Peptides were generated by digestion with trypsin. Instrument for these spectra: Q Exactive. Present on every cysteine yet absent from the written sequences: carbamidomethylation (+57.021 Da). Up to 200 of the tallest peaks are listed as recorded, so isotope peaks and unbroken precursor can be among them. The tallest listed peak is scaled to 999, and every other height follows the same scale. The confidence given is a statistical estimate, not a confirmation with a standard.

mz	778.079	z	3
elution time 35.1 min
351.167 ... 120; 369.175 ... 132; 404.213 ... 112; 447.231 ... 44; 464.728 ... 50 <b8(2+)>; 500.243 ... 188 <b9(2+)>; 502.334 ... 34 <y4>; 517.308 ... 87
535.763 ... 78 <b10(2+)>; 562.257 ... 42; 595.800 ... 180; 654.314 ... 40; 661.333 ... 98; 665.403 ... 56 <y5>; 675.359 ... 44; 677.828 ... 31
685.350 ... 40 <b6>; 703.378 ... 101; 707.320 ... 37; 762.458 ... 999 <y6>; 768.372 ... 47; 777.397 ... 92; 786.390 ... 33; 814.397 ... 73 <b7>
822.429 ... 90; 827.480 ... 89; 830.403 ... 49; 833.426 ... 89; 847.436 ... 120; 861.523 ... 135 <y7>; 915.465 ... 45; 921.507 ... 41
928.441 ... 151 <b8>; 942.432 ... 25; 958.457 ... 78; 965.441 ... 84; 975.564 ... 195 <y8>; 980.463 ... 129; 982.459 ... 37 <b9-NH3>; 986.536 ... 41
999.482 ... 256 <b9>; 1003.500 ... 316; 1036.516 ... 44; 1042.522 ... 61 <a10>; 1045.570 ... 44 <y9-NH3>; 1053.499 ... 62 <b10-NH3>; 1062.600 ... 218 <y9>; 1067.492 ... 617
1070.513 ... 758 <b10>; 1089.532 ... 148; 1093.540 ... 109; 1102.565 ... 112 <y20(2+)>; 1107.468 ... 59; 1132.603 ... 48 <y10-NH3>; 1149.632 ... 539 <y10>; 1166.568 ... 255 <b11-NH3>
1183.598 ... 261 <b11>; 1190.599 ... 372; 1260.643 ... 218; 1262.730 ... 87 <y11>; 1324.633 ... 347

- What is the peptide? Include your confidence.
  {"KLAEQDENAAISSNVPYTIIR": "99%"}

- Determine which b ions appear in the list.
  b6, b7, b8, b9, b10 and b11.

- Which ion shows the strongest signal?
  The peak at m/z 762.458 is the ion y6, which here means the last 6 residues (PYTIIR), charge 1+.

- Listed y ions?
  y4, y5, y6, y7, y8, y9, y10, y11 and y20.

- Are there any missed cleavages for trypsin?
  The number of missed sites is 1: after K1.